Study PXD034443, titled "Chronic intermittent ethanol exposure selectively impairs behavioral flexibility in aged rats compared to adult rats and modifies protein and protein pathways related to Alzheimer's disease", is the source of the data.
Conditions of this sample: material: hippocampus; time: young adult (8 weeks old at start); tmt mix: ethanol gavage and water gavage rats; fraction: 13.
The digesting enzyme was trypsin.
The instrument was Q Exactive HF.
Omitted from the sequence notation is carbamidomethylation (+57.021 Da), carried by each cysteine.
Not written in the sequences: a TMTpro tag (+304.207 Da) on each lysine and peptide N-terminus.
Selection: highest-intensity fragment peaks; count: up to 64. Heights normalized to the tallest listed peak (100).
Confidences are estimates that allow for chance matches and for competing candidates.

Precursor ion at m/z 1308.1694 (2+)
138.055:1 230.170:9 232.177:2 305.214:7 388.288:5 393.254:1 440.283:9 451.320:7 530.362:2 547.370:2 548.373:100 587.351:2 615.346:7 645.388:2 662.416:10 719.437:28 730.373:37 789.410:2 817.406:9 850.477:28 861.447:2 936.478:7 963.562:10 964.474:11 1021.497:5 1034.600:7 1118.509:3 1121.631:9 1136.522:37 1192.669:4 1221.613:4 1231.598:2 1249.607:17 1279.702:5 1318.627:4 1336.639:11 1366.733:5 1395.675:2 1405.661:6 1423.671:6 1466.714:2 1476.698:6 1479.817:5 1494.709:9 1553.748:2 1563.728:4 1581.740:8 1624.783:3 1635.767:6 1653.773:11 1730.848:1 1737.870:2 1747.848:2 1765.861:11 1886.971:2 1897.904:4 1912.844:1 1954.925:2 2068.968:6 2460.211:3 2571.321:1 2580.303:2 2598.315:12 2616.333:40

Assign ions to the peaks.
451.32 y1, 548.37 y2, 662.42 y3, 719.44 y4, 850.48 y5, 963.56 y6, 1034.60 y7, 1121.63 y8, 1192.67 y9, 1279.70 y10, 1366.73 y11, 1479.82 y12, 615.35 b2, 730.37 b3, 817.41 b4, 964.47 b5, 1021.50 b6, 1136.52 b7, 1249.61 b8, 1336.64 b9, 1423.67 b10, 1494.71 b11, 1581.74 b12, 1765.86 b14, 530.36 y2-H2O, 645.39 y3-NH3, 789.41 y13-NH3(2+), 1118.51 b7-H2O, 1231.60 b8-H2O, 1318.63 b9-H2O, 1405.66 b10-H2O, 1476.70 b11-H2O, 1563.73 b12-H2O, 1747.85 b14-H2O, 440.28 a1, 587.35 a2, 936.48 a5, 1221.61 a8, 1395.68 a10, 1466.71 a11, 1553.75 a12, 1737.87 a14, 305.21 tag ion

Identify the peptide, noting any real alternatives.
YFDSFGDLSSASAIMGNPK
Estimated confidence: almost certain, 99%

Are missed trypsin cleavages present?
None.

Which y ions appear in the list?
y1, y2, y3, y4, y5, y6, y7, y8, y9, y10, y11 and y12.